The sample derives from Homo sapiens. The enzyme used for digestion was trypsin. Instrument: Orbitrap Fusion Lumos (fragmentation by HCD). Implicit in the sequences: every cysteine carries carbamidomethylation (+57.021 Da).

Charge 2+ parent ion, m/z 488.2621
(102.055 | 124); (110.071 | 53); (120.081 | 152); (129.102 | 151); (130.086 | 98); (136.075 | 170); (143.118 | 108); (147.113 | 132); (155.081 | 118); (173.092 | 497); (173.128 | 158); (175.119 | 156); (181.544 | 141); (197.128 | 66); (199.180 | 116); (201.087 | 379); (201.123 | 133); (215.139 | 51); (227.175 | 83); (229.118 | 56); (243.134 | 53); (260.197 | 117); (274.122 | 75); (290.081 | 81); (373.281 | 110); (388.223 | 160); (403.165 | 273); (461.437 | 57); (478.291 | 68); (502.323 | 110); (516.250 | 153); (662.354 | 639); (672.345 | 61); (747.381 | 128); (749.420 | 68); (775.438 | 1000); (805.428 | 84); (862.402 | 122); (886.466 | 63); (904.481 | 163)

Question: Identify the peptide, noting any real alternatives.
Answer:
* AEICELLK (confidence 99%)

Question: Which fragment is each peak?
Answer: 102.055 (E immonium); 129.102 (y1-H2O); 130.086 (y1-NH3); 147.113 (y1); 173.092 (a2); 199.180 (LL-CO internal); 201.087 (b2); 215.139 (EI-CO internal); 227.175 (LL internal); 243.134 (EI internal); 260.197 (y2); 274.122 (IC internal); 290.081 (CE internal); 373.281 (y3); 388.223 (y6²⁺); 403.165 (EIC internal); 502.323 (y4); 516.250 (ICEL internal); 662.354 (y5); 775.438 (y6); 886.466 (y7-H2O); 904.481 (y7)

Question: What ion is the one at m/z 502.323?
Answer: Peak at m/z 502.323, assigned y4: the last 4 residues (ELLK), charge 1+.